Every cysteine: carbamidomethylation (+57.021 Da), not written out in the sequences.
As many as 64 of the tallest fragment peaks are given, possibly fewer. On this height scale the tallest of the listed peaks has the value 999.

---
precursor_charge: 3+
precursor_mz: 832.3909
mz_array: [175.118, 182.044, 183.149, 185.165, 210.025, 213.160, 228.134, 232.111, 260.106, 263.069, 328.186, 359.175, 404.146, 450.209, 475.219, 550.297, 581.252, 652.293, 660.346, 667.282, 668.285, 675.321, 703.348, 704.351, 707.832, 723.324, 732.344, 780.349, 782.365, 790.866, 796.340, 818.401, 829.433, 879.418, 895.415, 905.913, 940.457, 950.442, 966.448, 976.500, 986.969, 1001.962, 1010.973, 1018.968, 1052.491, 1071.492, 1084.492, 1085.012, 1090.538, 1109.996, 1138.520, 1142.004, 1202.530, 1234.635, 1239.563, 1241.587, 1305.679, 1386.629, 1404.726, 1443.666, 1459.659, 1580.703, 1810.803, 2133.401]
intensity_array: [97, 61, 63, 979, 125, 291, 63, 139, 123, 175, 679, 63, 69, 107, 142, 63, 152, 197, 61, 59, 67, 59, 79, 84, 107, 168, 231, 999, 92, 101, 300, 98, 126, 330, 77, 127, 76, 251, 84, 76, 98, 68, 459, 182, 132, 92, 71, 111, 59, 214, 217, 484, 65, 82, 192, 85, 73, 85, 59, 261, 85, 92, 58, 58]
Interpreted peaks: {"y1": 175.118, "y4": 450.209, "y5": 581.252, "y6": 652.293, "y7": 723.324, "y8": 780.349, "y9": 879.418, "y10": 950.442, "y12": 1138.520, "y13": 1239.563, "y14": 1386.629, "y15": 1443.666, "y16": 1580.703, "y16^2+": 790.866, "y18": 1810.803, "y18^2+": 905.913, "y20^2+": 1010.973, "y21^2+": 1084.492, "y22^2+": 1142.004, "b2": 213.160, "b3": 328.186, "b4": 475.219, "b9": 1052.491, "b13^2+": 707.832, "y20-18^2+": 1001.962, "y22-64^2+": 1109.996, "a2": 185.165, "AVG internal": 228.134, "GMA internal": 260.106, "DM(ox) internal": 263.069, "GMAV internal": 359.175, "y21^2+ isotope": 1085.012}
Match: VIDM(ox)PITEHGFTGMAVGAAMSGMR
Conf.: firm, 99%
Formula: C105H171N29O33S4 | Monoisotopic mass: 2494.1477 Da | Precursor error: +1.3 ppm | Bond coverage: 18 of 23 | Observed mass: 2494.151 Da

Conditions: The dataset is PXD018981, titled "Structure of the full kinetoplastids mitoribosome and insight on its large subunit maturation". Species in the dataset: Leishmania tarentolae and Trypanosoma cruzi cruzi. The instrument used was Q Exactive.